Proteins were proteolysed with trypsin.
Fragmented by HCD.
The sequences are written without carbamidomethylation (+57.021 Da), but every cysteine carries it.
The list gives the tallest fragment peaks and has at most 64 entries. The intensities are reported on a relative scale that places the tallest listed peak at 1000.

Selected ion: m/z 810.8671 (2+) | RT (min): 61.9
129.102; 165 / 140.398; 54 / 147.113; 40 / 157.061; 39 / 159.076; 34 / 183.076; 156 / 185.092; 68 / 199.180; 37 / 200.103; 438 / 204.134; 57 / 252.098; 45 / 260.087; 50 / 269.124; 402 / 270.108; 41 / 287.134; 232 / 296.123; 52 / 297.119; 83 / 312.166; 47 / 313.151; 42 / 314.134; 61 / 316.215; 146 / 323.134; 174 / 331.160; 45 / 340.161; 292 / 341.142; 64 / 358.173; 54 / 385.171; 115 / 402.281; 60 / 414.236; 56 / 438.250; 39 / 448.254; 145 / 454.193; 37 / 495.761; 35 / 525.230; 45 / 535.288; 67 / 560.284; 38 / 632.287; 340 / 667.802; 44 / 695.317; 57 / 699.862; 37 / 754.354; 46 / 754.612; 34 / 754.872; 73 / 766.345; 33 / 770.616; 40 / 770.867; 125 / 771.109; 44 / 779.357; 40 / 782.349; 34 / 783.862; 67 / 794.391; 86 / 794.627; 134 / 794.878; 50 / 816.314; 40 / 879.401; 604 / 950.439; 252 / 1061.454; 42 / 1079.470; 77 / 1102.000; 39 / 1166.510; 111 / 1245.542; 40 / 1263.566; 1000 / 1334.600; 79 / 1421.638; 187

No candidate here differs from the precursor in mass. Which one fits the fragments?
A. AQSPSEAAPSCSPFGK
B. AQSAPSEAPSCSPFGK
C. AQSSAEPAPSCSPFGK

Candidate B.

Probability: 0.99
Peak assignments: y12 (1263.566), y8 (879.401), b2 (200.103), b3-H2O (269.124), y12++ (632.287), b4-H2O (340.161), y9 (950.439), b3 (287.134), y14 (1421.638), y1-H2O (129.102), b2-NH3 (183.076), y4 (448.254), int APSE (385.171), y11 (1166.510), y13 (1334.600), y10 (1079.470), int PS (185.092), y5 (535.288), b4-NH3 (341.142), int PSE (314.134), y6 (695.317), y2 (204.134), b4 (358.173), int PSE-H2O (296.123), b6-NH3 (525.230), y13++ (667.802), b3-NH3 (270.108), y12-H2O (1245.542), y1 (147.113), int SA (159.076), y7 (782.349), y15-H2O++ (766.345)